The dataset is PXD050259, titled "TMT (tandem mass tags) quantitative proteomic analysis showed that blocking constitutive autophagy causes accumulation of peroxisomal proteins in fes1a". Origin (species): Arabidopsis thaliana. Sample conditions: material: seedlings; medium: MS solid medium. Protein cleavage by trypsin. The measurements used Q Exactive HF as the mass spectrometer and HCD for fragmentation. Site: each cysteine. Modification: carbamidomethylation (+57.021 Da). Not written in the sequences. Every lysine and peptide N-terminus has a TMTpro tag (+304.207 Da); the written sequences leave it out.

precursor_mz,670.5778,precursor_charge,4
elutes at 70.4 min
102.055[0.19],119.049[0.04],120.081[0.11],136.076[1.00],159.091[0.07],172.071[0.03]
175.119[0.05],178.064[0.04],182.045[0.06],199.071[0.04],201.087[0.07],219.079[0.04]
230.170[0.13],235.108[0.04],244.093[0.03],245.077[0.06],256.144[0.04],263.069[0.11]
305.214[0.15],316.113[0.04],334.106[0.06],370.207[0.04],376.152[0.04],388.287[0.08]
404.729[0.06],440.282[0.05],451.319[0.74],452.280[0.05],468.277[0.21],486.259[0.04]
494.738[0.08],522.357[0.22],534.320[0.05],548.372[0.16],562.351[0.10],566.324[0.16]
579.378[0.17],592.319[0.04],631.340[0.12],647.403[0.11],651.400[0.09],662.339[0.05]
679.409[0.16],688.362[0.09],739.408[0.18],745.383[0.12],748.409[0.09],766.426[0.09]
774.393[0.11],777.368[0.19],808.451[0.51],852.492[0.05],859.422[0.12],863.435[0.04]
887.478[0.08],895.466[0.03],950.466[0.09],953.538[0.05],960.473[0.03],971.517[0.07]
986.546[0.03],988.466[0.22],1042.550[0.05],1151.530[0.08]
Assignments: 451.319 = y1 +K, 579.378 = y2 +Q, 739.408 = y3 +C, 370.207 = y3 2+, 852.492 = y4 +L, 953.538 = y5 +T, 468.277 = b1 +Y, 631.340 = b2 +Y, 688.362 = b3 +G, 745.383 = b4 +G, 859.422 = b5 +N, 988.466 = b6 +E, 1151.530 = b7 +Y, 562.351 = y2-NH3, 440.282 = a1, 960.473 = a6, 172.071 = GN internal, 201.087 = AE internal, 219.079 = M[Oxidation]A internal, 244.093 = NE internal, 263.069 = DM[Oxidation] internal, 334.106 = DM[Oxidation]A internal, 376.152 = IDM[Oxidation] internal, 102.055 = immonium E, 136.076 = immonium Y, 305.214 = tag ion
Rank 1: YYGGNEYIDM[Oxidation]AETLCQK
ID confidence: near certain, 99%
Other contenders: nothing close
Molecular formula: C105[13C]14H181N23[15N]4O38S2 | Cleavages seen: 12 of 16 | Precursor neutral mass: 2678.282 Da | Stretches of unproven order: I8-E12